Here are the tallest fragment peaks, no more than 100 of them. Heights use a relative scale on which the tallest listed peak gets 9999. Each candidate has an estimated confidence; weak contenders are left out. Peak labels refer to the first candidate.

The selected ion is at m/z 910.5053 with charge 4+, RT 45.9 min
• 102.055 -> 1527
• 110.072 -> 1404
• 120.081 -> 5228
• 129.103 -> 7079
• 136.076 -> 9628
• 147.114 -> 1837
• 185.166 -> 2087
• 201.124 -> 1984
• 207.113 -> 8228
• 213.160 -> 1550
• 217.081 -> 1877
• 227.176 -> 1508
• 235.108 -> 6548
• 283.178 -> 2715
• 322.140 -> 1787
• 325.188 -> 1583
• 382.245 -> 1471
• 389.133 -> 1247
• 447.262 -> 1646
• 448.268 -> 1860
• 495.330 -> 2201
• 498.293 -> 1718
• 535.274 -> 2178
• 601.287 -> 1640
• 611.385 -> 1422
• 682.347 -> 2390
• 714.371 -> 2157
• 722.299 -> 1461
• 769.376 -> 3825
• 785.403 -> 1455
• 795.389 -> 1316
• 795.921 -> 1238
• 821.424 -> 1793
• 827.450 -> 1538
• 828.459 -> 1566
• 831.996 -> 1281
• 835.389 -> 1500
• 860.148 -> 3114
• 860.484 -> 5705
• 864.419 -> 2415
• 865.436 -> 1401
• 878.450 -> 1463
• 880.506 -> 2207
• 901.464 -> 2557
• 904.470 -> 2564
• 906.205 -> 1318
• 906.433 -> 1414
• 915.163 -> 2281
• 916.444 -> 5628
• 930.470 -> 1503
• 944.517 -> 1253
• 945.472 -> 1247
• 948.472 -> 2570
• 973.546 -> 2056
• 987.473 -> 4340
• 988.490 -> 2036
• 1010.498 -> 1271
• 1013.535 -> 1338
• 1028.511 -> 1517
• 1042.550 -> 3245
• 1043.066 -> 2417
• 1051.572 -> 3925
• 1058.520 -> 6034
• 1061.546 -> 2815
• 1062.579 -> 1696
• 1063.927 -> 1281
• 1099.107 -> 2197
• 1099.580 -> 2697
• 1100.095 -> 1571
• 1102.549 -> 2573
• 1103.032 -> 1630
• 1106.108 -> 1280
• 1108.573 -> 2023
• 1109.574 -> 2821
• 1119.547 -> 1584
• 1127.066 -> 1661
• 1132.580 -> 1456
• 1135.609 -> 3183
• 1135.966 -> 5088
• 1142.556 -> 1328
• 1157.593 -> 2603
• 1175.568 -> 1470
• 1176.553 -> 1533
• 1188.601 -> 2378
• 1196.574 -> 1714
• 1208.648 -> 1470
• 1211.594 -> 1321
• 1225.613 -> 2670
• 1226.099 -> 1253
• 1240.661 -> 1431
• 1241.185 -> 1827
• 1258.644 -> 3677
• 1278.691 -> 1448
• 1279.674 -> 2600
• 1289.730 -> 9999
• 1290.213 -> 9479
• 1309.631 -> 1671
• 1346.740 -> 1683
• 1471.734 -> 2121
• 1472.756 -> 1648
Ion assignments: 1289.730 y26++; 136.076 imm. Y; 207.113 a2+; 129.103 y1-H2O+; 235.108 b2+; 1058.520 y10+; 860.484 y26+++ isotope; 916.444 y8+; 120.081 imm. F; 987.473 y9+; 769.376 y7+; 1258.644 y12+; 1042.550 y21++; 1135.609 y34+++; 860.148 y26+++; 1061.546 b10+; 283.178 PGK internal; 1157.593 y11+; 948.472 b9+; 682.347 y6+; 495.330 PGKVL internal; 1099.107 y22++; 535.274 y5+; 1471.734 y14+; 185.166 VL-CO internal; 201.124 y2-NH3+; 217.081 SE internal; 147.114 y1+; 1241.185 y25++; 322.140 b3+; 213.160 VL internal; 102.055 imm. E; 227.176 LL internal; 930.470 b9-H2O+; 835.389 b8+; 382.245 PGKV internal; 722.299 b7+; 389.133 SEGD internal
Best hit: YASEGDVLLIPGKVLGAGSLKVNVTVAAFSFSETAK, 0.99
Modified residues: none
Intensity explained: 52%
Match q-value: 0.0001
Protein match: Large ribosomal subunit protein eL18 (rpl18e, Q6LXM7)
Order not fixed by the main ion series: Y1-A2, E4-V7, G12-V14, G16-V22, N23-V24, S32-A35

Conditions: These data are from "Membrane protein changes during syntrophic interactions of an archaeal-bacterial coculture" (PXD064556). The study covers Nitratidesulfovibrio vulgaris str. Hildenborough and Methanococcus maripaludis S2. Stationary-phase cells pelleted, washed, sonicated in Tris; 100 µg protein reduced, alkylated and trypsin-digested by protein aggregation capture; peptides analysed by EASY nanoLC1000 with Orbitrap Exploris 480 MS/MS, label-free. The sample: treatment: monoculture; material: whole cells; medium: CCMA medium, anaerobic, 37 °C; time: stationary phase. Proteolysis: trypsin. Spectra were acquired by HCD fragmentation; the instrument was Orbitrap Exploris 480.